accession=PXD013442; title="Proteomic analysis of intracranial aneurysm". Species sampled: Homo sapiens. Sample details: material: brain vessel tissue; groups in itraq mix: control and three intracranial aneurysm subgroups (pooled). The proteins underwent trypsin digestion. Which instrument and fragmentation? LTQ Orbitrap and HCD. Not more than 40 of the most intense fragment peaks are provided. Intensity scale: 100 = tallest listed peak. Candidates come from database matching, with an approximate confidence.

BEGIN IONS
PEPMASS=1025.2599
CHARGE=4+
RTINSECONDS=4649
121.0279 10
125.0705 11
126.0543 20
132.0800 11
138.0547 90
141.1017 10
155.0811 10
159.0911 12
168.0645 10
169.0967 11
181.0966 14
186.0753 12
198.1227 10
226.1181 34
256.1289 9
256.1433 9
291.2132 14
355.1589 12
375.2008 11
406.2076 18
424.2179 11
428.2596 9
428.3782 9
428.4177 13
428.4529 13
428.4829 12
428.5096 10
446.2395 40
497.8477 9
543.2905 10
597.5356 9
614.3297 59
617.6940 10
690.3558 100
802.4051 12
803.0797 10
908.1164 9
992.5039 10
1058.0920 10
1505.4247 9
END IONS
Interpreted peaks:
690.3558,y6
375.2008,b2 +(itraq4)-TE
446.2395,b3 +A
543.2905,b4 +P
614.3297,b5 +A
256.1289,internal PAS
424.2179,internal PAPAS
159.0911,imm W
Proposed peptides:
1. (itraq4)-TEAPAPASSTPQEPWPGPTAPSPTSRPPWAVDPAFAER, 0.60